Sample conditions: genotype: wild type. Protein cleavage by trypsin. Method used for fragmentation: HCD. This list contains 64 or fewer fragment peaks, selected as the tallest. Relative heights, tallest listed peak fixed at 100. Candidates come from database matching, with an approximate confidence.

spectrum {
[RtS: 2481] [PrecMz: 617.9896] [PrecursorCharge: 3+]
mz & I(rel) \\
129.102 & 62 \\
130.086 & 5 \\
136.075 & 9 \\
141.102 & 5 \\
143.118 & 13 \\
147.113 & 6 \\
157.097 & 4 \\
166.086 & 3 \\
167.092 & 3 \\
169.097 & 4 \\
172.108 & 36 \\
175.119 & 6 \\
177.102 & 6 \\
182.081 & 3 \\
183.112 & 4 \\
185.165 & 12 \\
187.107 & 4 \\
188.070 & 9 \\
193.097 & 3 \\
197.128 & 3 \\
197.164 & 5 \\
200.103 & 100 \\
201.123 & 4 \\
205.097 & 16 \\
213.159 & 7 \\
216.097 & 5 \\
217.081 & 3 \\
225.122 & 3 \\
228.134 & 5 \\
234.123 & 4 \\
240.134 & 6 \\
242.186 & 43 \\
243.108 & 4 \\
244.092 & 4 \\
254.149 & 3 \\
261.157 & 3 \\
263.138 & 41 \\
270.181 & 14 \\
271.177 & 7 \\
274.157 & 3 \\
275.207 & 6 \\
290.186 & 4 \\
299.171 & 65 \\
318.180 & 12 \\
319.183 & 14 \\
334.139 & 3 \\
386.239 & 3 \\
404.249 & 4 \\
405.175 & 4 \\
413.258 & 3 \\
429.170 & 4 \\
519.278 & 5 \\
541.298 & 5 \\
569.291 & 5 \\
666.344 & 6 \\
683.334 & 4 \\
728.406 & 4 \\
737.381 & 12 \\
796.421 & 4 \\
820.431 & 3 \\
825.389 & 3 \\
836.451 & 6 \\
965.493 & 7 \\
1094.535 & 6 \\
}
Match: [+57.0215]-VLVGANFEEVAFDEKK, 85% or anything else, 15%
Modified residues: carbamidomethylation on the N-terminus
Chemical formula: C84H130N20O27
Bonds covered: 11 of 15
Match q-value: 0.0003
Observed mass: 1850.947 Da
Assigned peaks: 129.102 [a(1)]; 130.086 [y(1)-NH3]; 147.113 [y(1)]; 157.097 [b(1)]; 228.134 [VGA internal]; 242.186 [a(2)]; 243.108 [GAN internal]; 270.181 [b(2)]; 275.207 [y(2)]; 318.180 [VAF internal]; 334.139 [AFD internal]; 386.239 [y(3)-H2O]; 404.249 [y(3)]; 519.278 [y(4)]; 666.344 [y(5)]; 737.381 [y(6)]; 836.451 [y(7)]; 965.493 [y(8)]; 1094.535 [y(9)]